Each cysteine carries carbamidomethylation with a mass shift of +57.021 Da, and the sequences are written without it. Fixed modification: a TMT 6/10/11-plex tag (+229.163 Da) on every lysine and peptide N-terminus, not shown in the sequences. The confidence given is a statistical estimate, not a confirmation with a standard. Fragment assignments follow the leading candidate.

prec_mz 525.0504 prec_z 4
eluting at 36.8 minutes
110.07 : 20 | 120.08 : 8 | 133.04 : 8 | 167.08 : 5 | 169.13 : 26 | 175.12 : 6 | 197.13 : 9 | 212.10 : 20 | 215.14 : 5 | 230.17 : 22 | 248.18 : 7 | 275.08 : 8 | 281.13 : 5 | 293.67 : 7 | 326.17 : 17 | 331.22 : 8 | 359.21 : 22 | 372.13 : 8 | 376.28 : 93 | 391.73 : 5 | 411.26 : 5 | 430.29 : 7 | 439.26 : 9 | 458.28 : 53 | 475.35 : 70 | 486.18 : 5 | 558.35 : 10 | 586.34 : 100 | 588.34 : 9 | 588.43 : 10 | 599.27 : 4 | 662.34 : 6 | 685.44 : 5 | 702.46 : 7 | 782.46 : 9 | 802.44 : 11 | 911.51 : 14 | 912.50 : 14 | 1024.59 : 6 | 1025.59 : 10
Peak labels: 376.28 (y1), 475.35 (y2), 588.43 (y3), 702.46 (y4), 359.21 (b1), 458.28 (b2), 586.34 (b3), 782.46 (b5), 911.51 (b6), 1024.59 (b7), 685.44 (y4-NH3), 331.22 (a1), 430.29 (a2), 558.35 (a3), 169.13 (PV-CO internal), 197.13 (PV internal), 212.10 (PN internal), 275.08 (NC internal), 326.17 (PVE internal), 372.13 (PNC internal), 439.26 (PVEL internal), 486.18 (PNCN internal), 133.04 (C(cam) immonium), 230.17 (cleaved tag), 912.50 (b6 iso1)
What it could be: {"EVQPVELPNCNLVK": "99%"}
Precursor error: +0.9 ppm
Share of listed intensity explained: 83%
Backbone bonds with an ion: 10 of 13
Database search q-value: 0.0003
Taxon: Homo sapiens
Observed mass: 2096.172 Da

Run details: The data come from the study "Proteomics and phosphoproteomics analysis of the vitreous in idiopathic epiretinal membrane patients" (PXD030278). The sample was prepared from Homo sapiens. Sample conditions: material: vitreous humor. enzyme=trypsin. How were the spectra acquired? On Orbitrap Exploris 480, using HCD.